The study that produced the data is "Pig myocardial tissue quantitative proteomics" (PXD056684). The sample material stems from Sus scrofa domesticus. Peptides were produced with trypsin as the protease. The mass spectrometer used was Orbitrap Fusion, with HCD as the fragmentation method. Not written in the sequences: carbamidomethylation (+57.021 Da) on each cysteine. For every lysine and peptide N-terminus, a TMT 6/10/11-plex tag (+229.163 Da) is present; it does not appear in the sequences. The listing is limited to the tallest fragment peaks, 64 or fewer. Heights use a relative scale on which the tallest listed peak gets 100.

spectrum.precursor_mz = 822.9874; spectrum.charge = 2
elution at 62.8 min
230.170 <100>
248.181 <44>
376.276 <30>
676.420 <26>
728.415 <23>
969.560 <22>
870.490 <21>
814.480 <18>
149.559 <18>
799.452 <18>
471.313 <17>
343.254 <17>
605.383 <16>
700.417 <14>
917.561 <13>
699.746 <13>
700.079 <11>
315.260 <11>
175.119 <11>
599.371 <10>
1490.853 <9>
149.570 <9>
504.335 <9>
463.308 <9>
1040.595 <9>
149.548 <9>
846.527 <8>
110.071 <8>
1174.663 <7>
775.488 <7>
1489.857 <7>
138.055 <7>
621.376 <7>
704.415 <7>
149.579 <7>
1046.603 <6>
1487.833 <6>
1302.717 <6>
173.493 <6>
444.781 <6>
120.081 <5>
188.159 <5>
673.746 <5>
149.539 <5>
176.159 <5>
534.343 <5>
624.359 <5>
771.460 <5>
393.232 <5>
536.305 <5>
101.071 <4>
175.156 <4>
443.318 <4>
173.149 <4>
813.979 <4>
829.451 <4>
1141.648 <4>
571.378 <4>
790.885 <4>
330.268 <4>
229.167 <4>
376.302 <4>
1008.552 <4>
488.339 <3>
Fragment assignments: 376.276 y1 +K, 504.335 y2 +Q, 605.383 y3 +T, 676.420 y4 +A, 775.488 y5 +V, 846.527 y6 +A, 917.561 y7 +A, 1046.603 y8 +E, 1174.663 y9 +Q, 1302.717 y10 +Q, 343.254 b1 +L, 471.313 b2 +Q, 599.371 b3 +Q, 728.415 b4 +E, 799.452 b5 +A, 870.490 b6 +A, 969.560 b7 +V, 1040.595 b8 +A, 1141.648 b9 +T, 315.260 a1, 443.318 a2, 571.378 a3, 700.417 a4, 771.460 a5, 813.979 parent-H2O^2, 814.480 parent-NH3^2, 101.071 imm Q, 230.170 tag ion
Putative IDs: {"LQQEAAVATQK": "99%"}
Modifications: only the fixed ones; Matched intensity: 61%; Cleavages seen: 10 of 10; Measured neutral mass: 1643.960 Da; Stretches of unproven order: none